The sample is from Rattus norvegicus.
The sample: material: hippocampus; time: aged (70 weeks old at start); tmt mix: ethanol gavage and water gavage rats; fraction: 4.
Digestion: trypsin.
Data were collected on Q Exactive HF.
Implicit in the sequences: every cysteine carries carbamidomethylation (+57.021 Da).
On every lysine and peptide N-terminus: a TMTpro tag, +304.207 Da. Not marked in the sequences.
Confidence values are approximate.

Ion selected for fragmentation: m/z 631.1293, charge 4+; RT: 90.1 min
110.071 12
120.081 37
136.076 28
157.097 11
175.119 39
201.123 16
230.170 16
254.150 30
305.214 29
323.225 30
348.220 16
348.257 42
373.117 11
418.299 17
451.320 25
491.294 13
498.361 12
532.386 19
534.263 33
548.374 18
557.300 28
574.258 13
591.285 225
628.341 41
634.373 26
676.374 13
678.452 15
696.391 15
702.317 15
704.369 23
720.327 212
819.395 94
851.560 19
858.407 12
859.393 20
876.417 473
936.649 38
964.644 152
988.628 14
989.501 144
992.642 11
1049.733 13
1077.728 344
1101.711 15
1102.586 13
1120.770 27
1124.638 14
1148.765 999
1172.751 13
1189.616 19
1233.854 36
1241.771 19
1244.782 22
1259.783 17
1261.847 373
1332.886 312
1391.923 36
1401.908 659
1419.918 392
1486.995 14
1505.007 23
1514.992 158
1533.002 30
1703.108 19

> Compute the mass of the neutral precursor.
Neutral mass = 4 × (m/z − 1.00728) = 2520.488 Da.

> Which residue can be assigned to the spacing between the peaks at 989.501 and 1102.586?
Gap: 113.085 | Match: leucine or isoleucine (L/I) | Residue mass: 113.084

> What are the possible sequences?
KGGILAIASLIGVEGGNSTR
Match confidence: 99%
Runners-up: none close

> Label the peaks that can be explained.
int. GV at 157.097; y1+ at 175.119; int. SL at 201.123; whole tag at 305.214; y5+ at 534.263; y6-NH3+ at 574.258; y6+ at 591.285; y7-H2O+ at 702.317; y7+ at 720.327; y8+ at 819.395; b3+ at 851.560; y9-H2O+ at 858.407; y9-NH3+ at 859.393; y9+ at 876.417; a4+ at 936.649; b4+ at 964.644; y10+ at 989.501; a5+ at 1049.733; b5+ at 1077.728; y11+ at 1102.586; a6+ at 1120.770; b6+ at 1148.765; y12+ at 1189.616; a7+ at 1233.854; b7+ at 1261.847; b8+ at 1332.886; a9+ at 1391.923; b9-H2O+ at 1401.908; b9+ at 1419.918; a10+ at 1505.007; b10-H2O+ at 1514.992; b10+ at 1533.002; b12+ at 1703.108